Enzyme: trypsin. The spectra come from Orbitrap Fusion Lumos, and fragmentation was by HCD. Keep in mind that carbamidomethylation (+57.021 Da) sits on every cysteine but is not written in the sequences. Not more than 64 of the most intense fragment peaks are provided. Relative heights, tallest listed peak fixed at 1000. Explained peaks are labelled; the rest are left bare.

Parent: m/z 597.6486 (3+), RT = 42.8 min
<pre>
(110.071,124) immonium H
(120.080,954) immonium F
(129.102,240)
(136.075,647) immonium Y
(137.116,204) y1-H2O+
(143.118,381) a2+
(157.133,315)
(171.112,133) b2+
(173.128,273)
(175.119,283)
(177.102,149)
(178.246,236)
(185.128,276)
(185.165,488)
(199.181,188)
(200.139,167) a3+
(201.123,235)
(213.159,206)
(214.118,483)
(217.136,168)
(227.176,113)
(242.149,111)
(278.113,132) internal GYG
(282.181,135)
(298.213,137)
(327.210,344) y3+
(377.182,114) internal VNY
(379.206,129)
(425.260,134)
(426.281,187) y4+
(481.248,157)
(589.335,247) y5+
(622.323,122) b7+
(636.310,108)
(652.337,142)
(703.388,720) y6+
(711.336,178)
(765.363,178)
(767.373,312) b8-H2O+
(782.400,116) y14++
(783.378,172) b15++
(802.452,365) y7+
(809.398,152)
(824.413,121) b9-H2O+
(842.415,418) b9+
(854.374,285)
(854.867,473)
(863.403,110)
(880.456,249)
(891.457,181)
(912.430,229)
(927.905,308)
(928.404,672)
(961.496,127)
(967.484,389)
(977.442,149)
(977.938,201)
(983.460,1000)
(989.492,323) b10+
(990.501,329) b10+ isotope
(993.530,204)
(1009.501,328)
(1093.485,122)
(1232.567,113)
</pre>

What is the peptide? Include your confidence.
VAGHSLGYGFVNYVTAK(+8.01) - 0.99

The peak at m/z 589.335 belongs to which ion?
The annotation at m/z 589.335 is y5+, which stands for the last 5 residues (YVTAK), charge 1+.

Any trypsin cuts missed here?
No missed sites.